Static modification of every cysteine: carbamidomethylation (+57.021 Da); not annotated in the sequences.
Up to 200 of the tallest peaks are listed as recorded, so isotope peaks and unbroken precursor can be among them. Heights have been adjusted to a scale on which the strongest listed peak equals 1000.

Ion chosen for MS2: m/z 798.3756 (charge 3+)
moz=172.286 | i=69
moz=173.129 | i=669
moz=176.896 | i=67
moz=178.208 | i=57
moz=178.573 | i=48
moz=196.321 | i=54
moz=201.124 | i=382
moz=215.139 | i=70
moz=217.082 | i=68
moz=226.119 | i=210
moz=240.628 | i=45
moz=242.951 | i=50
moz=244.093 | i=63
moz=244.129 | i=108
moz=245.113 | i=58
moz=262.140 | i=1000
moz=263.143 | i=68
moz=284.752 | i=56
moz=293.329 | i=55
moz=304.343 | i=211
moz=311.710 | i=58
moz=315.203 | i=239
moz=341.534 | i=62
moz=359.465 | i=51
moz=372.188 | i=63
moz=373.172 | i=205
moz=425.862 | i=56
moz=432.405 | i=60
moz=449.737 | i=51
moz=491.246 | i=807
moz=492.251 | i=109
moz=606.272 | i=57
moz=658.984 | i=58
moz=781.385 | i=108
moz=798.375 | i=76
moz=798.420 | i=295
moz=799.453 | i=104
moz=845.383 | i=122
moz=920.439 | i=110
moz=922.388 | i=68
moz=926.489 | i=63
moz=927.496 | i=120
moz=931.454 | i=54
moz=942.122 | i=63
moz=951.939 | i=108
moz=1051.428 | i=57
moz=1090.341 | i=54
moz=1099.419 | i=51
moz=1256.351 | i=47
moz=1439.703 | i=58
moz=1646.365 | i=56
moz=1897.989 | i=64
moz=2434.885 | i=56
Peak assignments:
262.140  y2 +DK
491.246  y4 +TQ
606.272  y5 +D
922.388  y8 +CGV
1051.428  y9 +E
201.124  b2 +SL
845.383  b7
951.939  b16++
244.129  y2-H2O
245.113  y2-NH3
372.188  y3-H2O
373.172  y3-NH3
781.385  b7-CH4SO
173.129  a2
798.375  precursor+++
217.082  internal DT
244.093  internal QD
263.143  y2 isotope
492.251  y4 isotope
First choice: SLEPM(+15.99)RDLIRDECGVDTQDK
Assignment confidence: 90%
Runners-up: -
Mods: oxidation on M5
Formula: C96H161N29O38S2
Monoisotopic mass: 2392.0999 Da
Precursor mass error: +2.1 ppm
Cleavages seen: 7 of 19
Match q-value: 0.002
Measured neutral mass: 2392.105 Da

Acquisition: Proteins were proteolysed with trypsin. MS used: Q Exactive.